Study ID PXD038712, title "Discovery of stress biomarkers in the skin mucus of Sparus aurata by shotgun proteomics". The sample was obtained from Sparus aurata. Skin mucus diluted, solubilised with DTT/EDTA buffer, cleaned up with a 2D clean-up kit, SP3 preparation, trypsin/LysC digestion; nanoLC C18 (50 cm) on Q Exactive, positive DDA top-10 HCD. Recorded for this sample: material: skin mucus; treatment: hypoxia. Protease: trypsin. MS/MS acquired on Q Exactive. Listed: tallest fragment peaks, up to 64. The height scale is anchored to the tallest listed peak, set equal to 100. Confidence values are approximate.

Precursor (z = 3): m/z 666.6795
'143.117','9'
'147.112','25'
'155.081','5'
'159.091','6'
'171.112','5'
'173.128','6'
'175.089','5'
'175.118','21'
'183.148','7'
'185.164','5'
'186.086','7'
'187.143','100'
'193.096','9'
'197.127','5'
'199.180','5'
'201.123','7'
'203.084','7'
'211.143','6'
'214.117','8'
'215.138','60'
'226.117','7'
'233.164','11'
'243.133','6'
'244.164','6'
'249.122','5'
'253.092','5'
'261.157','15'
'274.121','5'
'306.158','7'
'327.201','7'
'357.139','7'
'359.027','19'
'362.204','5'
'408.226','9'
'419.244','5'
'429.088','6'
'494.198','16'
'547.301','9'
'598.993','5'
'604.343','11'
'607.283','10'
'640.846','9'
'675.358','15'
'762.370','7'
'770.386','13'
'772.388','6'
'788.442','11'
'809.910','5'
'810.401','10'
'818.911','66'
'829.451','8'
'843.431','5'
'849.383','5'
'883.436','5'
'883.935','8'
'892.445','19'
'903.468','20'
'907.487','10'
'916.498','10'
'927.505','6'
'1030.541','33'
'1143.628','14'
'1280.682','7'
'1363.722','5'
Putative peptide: TLFPGSDHINQLQQIMR (prob. 0.99)
Modifications: none
Formula: C87H140N26O26S
Mass error: +0.7 ppm
Bond coverage: 13 of 16
Protein match: mitogen-activated protein kinase (mapk14b, A0A671WKI9)
Position in protein: 225-241
Fragment ions:
* 175.118 = y_1 +R
* 306.158 = y_2 +M
* 419.244 = y_3 +I
* 547.301 = y_4 +Q
* 675.358 = y_5 +Q
* 788.442 = y_6 +L
* 916.498 = y_7 +Q
* 1030.541 = y_8 +N
* 1143.628 = y_9 +I
* 1280.682 = y_10 +H
* 640.846 = y_10^2+
* 770.386 = y_13^2+ +GSD
* 818.911 = y_14^2+ +P
* 892.445 = y_15^2+ +F
* 215.138 = b_2 +TL
* 362.204 = b_3 +F
* 809.910 = y_14-H2O^2+
* 810.401 = y_14-NH3^2+
* 883.436 = y_15-H2O^2+
* 883.935 = y_15-NH3^2+
* 197.127 = b_2-H2O
* 187.143 = a_2
* 155.081 = int PG
* 233.164 = int LF-CO
* 253.092 = int DH
* 261.157 = int LF
* 357.139 = int PGSD
* 494.198 = int PGSDH
* 607.283 = int PGSDHI